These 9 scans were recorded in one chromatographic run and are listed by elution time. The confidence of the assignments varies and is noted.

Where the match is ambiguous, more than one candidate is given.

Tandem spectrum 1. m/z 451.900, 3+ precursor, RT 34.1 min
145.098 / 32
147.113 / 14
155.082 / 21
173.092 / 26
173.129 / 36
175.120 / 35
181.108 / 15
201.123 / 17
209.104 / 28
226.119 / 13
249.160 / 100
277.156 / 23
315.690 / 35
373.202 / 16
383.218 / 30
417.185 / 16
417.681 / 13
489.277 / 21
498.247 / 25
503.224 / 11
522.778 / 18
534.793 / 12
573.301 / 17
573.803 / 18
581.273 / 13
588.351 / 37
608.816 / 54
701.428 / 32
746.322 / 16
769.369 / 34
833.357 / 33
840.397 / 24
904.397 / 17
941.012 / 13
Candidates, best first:
- HATGIEDGELRR: 99%
Formula: C55H92N20O20; Species: Mus musculus; Order not shown by the fragments: G4-E6, G8-R11
Interpreted peaks: 175.120: y1, 181.108: a2, 209.104: b2, 315.690: y5(2+), 373.202: y6(2+), 522.778: y9(2+), 573.301: y10(2+), 573.803: y10(2+) M+1, 608.816: y11(2+)
Likely co-fragmented peptide: YLATASTM[+15.9949]DHAR, 3+, precursor 451.55. Ions: 277.156: b2, 383.218: y3, 498.247: y4, 833.357: y7, 904.397: y8

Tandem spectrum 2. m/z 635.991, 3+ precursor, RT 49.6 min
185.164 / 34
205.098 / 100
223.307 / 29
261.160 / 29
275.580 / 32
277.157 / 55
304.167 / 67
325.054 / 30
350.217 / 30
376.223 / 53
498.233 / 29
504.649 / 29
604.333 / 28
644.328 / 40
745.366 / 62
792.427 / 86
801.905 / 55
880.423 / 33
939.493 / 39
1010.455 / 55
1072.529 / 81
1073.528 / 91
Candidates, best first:
- FGVLSDSKPEEVKNDNK: 90%
Formula: C82H132N22O30; Species: Mus musculus; Order not shown by the fragments: F1-G2, S5-D6, S7-K8, P9-D15
Interpreted peaks: 205.098: b2, 261.160: y2, 304.167: b3, 644.328: y11(2+), 745.366: y13(2+), 801.905: y14(2+), 880.423: b16(2+), 1072.529: y9, 1073.528: y9 M+1

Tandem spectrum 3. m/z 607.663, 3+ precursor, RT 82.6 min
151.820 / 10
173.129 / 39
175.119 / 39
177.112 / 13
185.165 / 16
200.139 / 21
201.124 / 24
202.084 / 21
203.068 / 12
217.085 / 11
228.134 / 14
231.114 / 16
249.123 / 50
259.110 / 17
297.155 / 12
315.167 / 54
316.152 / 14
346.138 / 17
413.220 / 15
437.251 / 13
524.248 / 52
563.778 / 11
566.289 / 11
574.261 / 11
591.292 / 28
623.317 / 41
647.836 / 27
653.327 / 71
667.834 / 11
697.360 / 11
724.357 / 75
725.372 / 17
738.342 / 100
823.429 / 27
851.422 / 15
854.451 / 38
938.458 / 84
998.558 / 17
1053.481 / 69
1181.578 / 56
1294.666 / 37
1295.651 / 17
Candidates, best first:
- ISNIVIKDDVASEVYR: 99%
Formula: C80H133N21O27; Species: Mus musculus; Order not shown by the fragments: V14-Y15
Interpreted peaks: 173.129: a2, 175.119: y1, 200.139: int(NI-28), 201.124: b2, 202.084: int(SN), 228.134: int(NI), 297.155: b3-18, 315.167: b3, 316.152: int(SEV), 437.251: y3, 566.289: y4, 591.292: y10(2+), 647.836: y11(2+), 653.327: y5, 697.360: y12(2+), 724.357: y6, 823.429: y7, 854.451: y15(2+), 938.458: y8, 998.558: b9, 1053.481: y9, 1181.578: y10, 1294.666: y11
Likely co-fragmented peptide: EFSIDVGYER, 2+, precursor 607.79. Ions: 524.248: y4, 623.317: y5, 738.342: y6, 851.422: y7

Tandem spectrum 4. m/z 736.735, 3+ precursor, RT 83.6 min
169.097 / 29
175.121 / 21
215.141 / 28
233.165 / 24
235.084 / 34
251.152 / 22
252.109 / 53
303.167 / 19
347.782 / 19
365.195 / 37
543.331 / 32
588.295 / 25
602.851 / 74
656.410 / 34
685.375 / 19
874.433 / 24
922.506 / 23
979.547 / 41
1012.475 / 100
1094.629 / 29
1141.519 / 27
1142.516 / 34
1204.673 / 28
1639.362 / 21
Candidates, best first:
- NHILLEDAHASTLHLPAVTR: 90%
Formula: C97H158N30O29; Species: Mus musculus; Order not shown by the fragments: N1-H2, L4-A10, S11-H14, P16-T19
Interpreted peaks: 175.121: y1, 235.084: b2-17, 252.109: b2, 365.195: b3, 543.331: y5, 656.410: y6, 922.506: y17(2+), 1094.629: y10

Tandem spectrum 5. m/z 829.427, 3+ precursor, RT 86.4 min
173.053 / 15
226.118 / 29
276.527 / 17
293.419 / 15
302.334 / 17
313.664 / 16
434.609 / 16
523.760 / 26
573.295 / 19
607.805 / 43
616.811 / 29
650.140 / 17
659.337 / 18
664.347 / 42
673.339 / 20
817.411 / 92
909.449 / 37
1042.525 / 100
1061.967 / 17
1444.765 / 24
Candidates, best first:
- KENFYNIHVSLVPQPSATGEQK: 90%
Formula: C111H172N30O35; Species: Mus musculus; Order not shown by the fragments: K1-I7, L11-V12, P13-Q14, P15-K22
Interpreted peaks: 226.118: int(PQ), 523.760: b8(2+), 573.295: b9(2+), 607.805: b10-18(2+), 616.811: b10(2+), 664.347: b11-18(2+), 817.411: y8, 909.449: b7, 1042.525: y10, 1444.765: b12

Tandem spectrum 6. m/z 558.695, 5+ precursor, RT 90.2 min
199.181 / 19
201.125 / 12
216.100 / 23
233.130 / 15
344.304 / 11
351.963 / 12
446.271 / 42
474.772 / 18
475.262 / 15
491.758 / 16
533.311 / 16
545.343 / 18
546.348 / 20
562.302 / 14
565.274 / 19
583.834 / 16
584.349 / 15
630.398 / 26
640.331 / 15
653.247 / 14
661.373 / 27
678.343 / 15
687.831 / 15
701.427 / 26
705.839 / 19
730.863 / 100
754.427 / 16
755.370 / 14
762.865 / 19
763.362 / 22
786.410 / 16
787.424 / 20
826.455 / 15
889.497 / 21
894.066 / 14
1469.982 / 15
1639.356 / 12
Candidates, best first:
- LM[+15.9949]DLLDRHVEDGNVTVQHAALSALR: 90%
Formula: C118H197N37O39S; Order not shown by the fragments: L1-G12, V16-H18, A20-L21, S22-R25
Interpreted peaks: 233.130: a2, 446.271: y4, 474.772: y9-18(2+), 475.262: y9-17(2+), 533.311: y10(2+), 583.834: y11(2+), 630.398: y6, 701.427: y7, 705.839: b12(2+), 762.865: b13(2+), 763.362: b13(2+) M+1

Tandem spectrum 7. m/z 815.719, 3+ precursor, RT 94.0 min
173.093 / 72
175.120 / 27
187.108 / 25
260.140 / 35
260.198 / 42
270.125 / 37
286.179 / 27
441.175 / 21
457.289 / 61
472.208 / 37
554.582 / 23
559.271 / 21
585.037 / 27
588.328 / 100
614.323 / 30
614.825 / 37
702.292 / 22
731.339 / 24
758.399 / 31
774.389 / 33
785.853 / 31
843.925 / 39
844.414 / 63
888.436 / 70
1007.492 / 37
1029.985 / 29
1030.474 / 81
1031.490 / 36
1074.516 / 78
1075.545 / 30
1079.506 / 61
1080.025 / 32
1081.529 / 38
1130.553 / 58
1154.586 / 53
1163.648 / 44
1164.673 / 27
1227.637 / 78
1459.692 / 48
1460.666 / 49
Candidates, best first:
- WTVDEQVQFTHWNADMPGRK: 90%
Formula: C109H157N31O32S; Species: Mus musculus; Order not shown by the fragments: W1-T2, D4-Q6, V7-Q8, F9-H11, A14-D15, P17-K20
Interpreted peaks: 260.140: a2, 270.125: b2-18, 457.289: y4, 472.208: int(VDEQ), 588.328: y5, 774.389: y7, 785.853: y13-17(2+), 843.925: y14(2+), 888.436: y8, 1029.985: y17(2+), 1074.516: y9, 1079.506: y18(2+), 1459.692: y12

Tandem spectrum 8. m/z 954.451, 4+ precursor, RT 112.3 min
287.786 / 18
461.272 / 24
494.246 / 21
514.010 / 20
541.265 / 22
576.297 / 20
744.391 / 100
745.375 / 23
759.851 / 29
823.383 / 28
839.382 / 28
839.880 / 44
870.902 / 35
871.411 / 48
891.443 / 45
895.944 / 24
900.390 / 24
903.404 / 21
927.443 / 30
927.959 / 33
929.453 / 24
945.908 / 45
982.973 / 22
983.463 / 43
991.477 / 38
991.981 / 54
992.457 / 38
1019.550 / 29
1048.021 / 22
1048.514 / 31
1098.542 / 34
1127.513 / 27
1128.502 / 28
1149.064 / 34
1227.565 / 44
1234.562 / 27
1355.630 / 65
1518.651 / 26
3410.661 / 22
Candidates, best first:
- DLNLERDNQEQYTTIQIANMM[+15.9949]EEKFPADSGLGK: 45%
- DLNLERDNQEQYTTIQIANM[+15.9949]MEEKFPADSGLGK: 45%
The doubt is over which residue is modified.
Interpreted peaks (first sequence): 461.272: y5, 541.265: int(PADSGL), 576.297: y6, 744.391: y8, 759.851: b12(2+), 839.382: b7-17, 870.902: y16(2+), 871.411: y16(2+) M+1, 927.443: y17(2+), 982.973: y18-17(2+), 991.477: y18(2+), 991.981: y18(2+) M+1, 1019.550: y10, 1048.021: y19(2+), 1048.514: y19(2+) M+1, 1098.542: y20(2+), 1149.064: y21(2+), 1227.565: b10, 1355.630: b11

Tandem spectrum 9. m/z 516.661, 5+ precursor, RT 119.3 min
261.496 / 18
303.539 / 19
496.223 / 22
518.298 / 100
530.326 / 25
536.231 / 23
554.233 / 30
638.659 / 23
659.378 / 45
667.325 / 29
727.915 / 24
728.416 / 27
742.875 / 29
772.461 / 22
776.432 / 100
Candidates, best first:
- TNHSNIMDDPFIREHIEELLR: 90%
Formula: C111H175N33O36S; Species: Mus musculus; Order not shown by the fragments: T1-N5, M7-D9, F11-H15, E18-R21
Interpreted peaks: 530.326: y4, 536.231: b5-18, 554.233: b5, 659.378: y5, 667.325: b6, 727.915: y11(2+), 728.416: y11(2+) M+1, 772.461: y6, 776.432: y12(2+)

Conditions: Sample from Mus musculus. Digestion: trypsin. Fragmentation by HCD; spectra measured on Orbitrap Exploris 480.